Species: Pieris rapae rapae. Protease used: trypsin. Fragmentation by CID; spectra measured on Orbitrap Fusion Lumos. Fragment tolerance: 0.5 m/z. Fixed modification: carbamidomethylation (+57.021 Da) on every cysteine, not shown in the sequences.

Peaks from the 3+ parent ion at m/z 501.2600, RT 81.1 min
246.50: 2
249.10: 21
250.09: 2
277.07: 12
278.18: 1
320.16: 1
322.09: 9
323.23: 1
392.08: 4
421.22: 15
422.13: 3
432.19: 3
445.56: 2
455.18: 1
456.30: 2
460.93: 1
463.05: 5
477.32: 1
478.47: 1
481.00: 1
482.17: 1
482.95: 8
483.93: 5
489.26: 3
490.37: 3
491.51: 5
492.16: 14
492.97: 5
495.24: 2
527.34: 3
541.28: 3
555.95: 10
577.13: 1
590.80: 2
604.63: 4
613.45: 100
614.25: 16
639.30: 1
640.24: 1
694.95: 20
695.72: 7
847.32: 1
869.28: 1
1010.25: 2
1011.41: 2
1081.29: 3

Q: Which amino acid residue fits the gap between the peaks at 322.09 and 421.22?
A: Delta = 99.13; match: valine (V) (residue mass 99.07).

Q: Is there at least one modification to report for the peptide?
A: No modifications to list.

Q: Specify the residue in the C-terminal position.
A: Arginine, written R.

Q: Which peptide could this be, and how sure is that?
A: {"LYDLKDDFAVFR": "99%"}

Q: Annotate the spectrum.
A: 322.09 y2; 421.22 y3; 492.16 y4; 869.28 y7; 555.95 y9^2; 613.45 y10^2; 694.95 y11^2; 277.07 b2; 392.08 b3; 432.19 b7^2; 1010.25 b8; 1081.29 b9; 541.28 b9^2; 249.10 a2; 495.24 precursor-H2O^3; 422.13 y3 13C; 492.97 y4 13C; 1011.41 b8 13C